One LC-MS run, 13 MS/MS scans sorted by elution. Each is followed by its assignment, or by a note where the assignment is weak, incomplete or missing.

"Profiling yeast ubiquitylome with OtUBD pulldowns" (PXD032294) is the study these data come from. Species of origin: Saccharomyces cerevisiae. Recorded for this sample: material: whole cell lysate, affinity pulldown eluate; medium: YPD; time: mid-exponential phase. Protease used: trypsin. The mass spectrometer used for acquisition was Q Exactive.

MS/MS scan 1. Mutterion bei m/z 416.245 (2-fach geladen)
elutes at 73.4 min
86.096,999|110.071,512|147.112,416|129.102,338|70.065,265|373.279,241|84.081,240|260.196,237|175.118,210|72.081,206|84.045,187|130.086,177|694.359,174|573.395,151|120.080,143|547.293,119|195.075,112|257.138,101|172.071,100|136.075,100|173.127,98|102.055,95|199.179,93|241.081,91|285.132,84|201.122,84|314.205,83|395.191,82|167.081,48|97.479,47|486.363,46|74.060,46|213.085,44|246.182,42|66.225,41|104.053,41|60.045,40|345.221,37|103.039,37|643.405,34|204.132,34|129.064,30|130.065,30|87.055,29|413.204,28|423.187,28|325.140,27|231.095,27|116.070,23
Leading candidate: EESLLLK (prob. 90%)
Fragment assignments:
86.096,999 "Imm-L/I"|110.071,512 "unknown"|147.112,416 "y1"|129.102,338 "y1-18"|70.065,265 "unknown"|373.279,241 "y3"|84.081,240 "Imm-K-17"|260.196,237 "y2"|175.118,210 "unknown"|72.081,206 "unknown"|84.045,187 "Imm-E-18"|130.086,177 "y1-17"|694.359,174 "unknown"|573.395,151 "y5"|120.080,143 "unknown"|547.293,119 "unknown"|195.075,112 "unknown"|257.138,101 "unknown"|172.071,100 "unknown"|136.075,100 "unknown"|173.127,98 "unknown"|102.055,95 "a1"|199.179,93 "unknown"|241.081,91 "b2-18"|285.132,84 "unknown"|201.122,84 "unknown"|314.205,83 "internal SLL"|395.191,82 "unknown"|167.081,48 "unknown"|97.479,47 "unknown"|486.363,46 "y4"|74.060,46 "unknown"|213.085,44 "unknown"|246.182,42 "unknown"|66.225,41 "unknown"|104.053,41 "unknown"|60.045,40 "Imm-S"|345.221,37 "unknown"|103.039,37 "unknown"|643.405,34 "unknown"|204.132,34 "unknown"|129.064,30 "unknown"|130.065,30 "unknown"|87.055,29 "unknown"|413.204,28 "unknown"|423.187,28 "unknown"|325.140,27 "unknown"|231.095,27 "a2"|116.070,23 "unknown"

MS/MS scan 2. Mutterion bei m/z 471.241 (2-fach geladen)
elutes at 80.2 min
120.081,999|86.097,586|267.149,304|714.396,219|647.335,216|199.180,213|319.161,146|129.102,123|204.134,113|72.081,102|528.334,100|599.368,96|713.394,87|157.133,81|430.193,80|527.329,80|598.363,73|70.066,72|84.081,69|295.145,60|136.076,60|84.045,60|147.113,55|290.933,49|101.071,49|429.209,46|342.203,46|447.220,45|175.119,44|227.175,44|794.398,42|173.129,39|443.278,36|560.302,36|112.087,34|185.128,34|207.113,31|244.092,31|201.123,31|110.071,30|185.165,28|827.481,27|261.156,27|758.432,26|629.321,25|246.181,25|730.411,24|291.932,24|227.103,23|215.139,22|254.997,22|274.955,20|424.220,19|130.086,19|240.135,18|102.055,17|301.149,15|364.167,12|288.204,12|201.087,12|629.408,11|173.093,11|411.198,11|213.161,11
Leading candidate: no peptide assigned

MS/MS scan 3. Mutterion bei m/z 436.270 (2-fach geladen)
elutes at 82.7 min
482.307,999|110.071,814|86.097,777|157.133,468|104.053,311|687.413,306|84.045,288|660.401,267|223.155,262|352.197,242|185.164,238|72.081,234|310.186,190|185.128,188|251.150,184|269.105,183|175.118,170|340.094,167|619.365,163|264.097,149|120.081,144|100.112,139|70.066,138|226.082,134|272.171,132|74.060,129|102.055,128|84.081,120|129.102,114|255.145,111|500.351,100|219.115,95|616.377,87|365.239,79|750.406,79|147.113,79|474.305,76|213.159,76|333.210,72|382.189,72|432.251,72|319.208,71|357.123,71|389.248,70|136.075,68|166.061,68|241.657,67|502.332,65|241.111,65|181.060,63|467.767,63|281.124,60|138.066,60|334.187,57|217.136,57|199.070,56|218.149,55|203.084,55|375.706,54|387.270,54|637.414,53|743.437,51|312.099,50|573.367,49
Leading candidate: AIANILTR (prob. 80%); else anything else (prob. 20%)
Fragment assignments:
482.307,999 "unknown"|110.071,814 "unknown"|86.097,777 "Imm-L/I"|157.133,468 "a2"|104.053,311 "unknown"|687.413,306 "y6"|84.045,288 "unknown"|660.401,267 "unknown"|223.155,262 "unknown"|352.197,242 "b4-18"|185.164,238 "unknown"|72.081,234 "unknown"|310.186,190 "unknown"|185.128,188 "b2"|251.150,184 "unknown"|269.105,183 "unknown"|175.118,170 "y1"|340.094,167 "unknown"|619.365,163 "unknown"|264.097,149 "unknown"|120.081,144 "unknown"|100.112,139 "unknown"|70.066,138 "unknown"|226.082,134 "unknown"|272.171,132 "unknown"|74.060,129 "Imm-T"|102.055,128 "unknown"|84.081,120 "unknown"|129.102,114 "unknown"|255.145,111 "unknown"|500.351,100 "unknown"|219.115,95 "unknown"|616.377,87 "y5"|365.239,79 "unknown"|750.406,79 "unknown"|147.113,79 "unknown"|474.305,76 "unknown"|213.159,76 "unknown"|333.210,72 "unknown"|382.189,72 "unknown"|432.251,72 "unknown"|319.208,71 "unknown"|357.123,71 "unknown"|389.248,70 "y3"|136.075,68 "unknown"|166.061,68 "unknown"|241.657,67 "unknown"|502.332,65 "y4"|241.111,65 "unknown"|181.060,63 "unknown"|467.767,63 "unknown"|281.124,60 "unknown"|138.066,60 "unknown"|334.187,57 "unknown"|217.136,57 "unknown"|199.070,56 "unknown"|218.149,55 "unknown"|203.084,55 "unknown"|375.706,54 "unknown"|387.270,54 "unknown"|637.414,53 "unknown"|743.437,51 "unknown"|312.099,50 "unknown"|573.367,49 "unknown"

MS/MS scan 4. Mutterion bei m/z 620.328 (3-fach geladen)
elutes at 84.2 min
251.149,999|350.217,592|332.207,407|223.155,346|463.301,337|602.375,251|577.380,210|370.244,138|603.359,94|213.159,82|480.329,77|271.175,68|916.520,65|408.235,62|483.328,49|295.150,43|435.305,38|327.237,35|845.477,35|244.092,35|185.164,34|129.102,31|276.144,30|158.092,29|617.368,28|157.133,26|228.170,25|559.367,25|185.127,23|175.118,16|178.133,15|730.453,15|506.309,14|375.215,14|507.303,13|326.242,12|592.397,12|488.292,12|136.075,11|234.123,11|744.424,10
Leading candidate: unassigned

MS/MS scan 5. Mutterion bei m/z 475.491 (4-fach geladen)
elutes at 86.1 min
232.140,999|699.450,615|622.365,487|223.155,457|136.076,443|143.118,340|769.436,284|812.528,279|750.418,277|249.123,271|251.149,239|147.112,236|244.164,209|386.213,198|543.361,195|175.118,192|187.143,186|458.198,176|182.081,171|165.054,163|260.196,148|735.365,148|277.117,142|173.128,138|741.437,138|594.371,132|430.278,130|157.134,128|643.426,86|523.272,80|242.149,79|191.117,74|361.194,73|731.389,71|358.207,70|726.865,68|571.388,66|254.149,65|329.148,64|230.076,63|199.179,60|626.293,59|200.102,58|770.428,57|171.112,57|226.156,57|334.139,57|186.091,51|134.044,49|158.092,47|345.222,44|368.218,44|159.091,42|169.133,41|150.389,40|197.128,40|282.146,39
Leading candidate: FEGIAIQSHEDWKNPK (prob. 80%); else anything else (prob. 20%)
Fragment assignments:
232.140,999 "unknown"|699.450,615 "unknown"|622.365,487 "unknown"|223.155,457 "unknown"|136.076,443 "unknown"|143.118,340 "unknown"|769.436,284 "unknown"|812.528,279 "unknown"|750.418,277 "unknown"|249.123,271 "a2"|251.149,239 "unknown"|147.112,236 "y1"|244.164,209 "y2"|386.213,198 "unknown"|543.361,195 "unknown"|175.118,192 "unknown"|187.143,186 "unknown"|458.198,176 "unknown"|182.081,171 "unknown"|165.054,163 "unknown"|260.196,148 "unknown"|735.365,148 "unknown"|277.117,142 "b2"|173.128,138 "unknown"|741.437,138 "unknown"|594.371,132 "unknown"|430.278,130 "unknown"|157.134,128 "unknown"|643.426,86 "unknown"|523.272,80 "unknown"|242.149,79 "unknown"|191.117,74 "unknown"|361.194,73 "unknown"|731.389,71 "unknown"|358.207,70 "y3"|726.865,68 "y12^2+"|571.388,66 "unknown"|254.149,65 "unknown"|329.148,64 "unknown"|230.076,63 "unknown"|199.179,60 "unknown"|626.293,59 "y10-17^2+"|200.102,58 "unknown"|770.428,57 "unknown"|171.112,57 "unknown"|226.156,57 "y2-18"|334.139,57 "b3"|186.091,51 "unknown"|134.044,49 "unknown"|158.092,47 "unknown"|345.222,44 "unknown"|368.218,44 "unknown"|159.091,42 "Imm-W"|169.133,41 "unknown"|150.389,40 "unknown"|197.128,40 "unknown"|282.146,39 "unknown"

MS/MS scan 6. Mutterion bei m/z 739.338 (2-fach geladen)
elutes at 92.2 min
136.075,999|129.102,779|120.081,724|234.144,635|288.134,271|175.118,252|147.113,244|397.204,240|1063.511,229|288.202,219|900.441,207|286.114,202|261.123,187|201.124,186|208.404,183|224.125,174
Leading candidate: NGNEYNEFLYSK (prob. 85%); else anything else (prob. 15%)
Fragment assignments:
136.075,999 "Imm-Y"|129.102,779 "y1-18"|120.081,724 "Imm-F"|234.144,635 "y2"|288.134,271 "unknown"|175.118,252 "unknown"|147.113,244 "y1"|397.204,240 "y3"|1063.511,229 "y8"|288.202,219 "unknown"|900.441,207 "y7"|286.114,202 "b3"|261.123,187 "unknown"|201.124,186 "unknown"|208.404,183 "unknown"|224.125,174 "unknown"

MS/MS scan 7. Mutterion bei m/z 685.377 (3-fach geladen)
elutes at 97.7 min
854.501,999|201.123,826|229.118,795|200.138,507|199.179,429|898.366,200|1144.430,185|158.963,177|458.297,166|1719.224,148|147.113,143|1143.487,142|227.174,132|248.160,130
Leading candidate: VEELSSLNQSIPGKNPITK (prob. 90%)
Fragment assignments:
854.501,999 "y8"|201.123,826 "a2"|229.118,795 "b2"|200.138,507 "unknown"|199.179,429 "unknown"|898.366,200 "unknown"|1144.430,185 "unknown"|158.963,177 "unknown"|458.297,166 "y4"|1719.224,148 "unknown"|147.113,143 "y1"|1143.487,142 "unknown"|227.174,132 "unknown"|248.160,130 "y2"

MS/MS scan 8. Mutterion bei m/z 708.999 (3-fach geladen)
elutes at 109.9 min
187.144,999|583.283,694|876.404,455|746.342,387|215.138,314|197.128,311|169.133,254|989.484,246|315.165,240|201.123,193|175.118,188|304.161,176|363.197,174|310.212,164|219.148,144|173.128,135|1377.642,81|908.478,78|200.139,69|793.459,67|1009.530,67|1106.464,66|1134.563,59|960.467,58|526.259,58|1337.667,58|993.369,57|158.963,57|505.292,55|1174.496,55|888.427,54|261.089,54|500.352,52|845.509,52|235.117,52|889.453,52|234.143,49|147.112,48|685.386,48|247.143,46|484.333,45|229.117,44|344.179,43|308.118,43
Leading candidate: unidentified

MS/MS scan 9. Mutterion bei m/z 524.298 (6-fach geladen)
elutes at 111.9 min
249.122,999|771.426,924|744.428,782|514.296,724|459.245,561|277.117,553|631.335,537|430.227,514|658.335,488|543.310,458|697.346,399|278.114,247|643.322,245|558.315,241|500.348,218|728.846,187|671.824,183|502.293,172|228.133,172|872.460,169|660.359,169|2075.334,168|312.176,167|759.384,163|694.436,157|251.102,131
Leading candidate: unknown

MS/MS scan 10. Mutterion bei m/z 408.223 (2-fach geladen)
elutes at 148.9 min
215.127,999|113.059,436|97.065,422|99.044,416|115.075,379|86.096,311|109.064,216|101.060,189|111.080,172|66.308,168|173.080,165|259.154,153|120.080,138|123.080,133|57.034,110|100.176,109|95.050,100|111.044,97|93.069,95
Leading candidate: none found

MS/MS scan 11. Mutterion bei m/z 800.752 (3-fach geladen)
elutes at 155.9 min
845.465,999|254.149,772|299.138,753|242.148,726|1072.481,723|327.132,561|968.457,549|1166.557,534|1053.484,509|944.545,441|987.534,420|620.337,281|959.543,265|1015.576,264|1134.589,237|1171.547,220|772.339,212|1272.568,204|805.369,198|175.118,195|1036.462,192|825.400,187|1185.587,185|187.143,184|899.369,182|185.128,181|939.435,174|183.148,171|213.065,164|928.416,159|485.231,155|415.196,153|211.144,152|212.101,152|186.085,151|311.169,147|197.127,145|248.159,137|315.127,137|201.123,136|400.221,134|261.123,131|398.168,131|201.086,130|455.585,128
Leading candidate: unidentified

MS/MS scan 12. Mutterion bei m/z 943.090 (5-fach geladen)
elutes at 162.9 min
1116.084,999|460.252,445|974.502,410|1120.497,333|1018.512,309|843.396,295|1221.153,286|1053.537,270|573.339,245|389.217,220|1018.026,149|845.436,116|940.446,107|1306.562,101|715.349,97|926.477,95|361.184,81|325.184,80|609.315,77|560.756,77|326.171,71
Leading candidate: no confident match

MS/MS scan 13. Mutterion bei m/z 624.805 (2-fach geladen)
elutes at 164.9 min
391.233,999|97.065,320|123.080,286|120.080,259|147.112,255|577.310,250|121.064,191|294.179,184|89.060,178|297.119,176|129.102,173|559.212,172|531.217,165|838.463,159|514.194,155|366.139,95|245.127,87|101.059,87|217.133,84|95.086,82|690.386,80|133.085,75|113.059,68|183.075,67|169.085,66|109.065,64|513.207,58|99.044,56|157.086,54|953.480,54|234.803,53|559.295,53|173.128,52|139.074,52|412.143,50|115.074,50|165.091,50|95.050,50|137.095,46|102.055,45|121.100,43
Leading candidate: not identified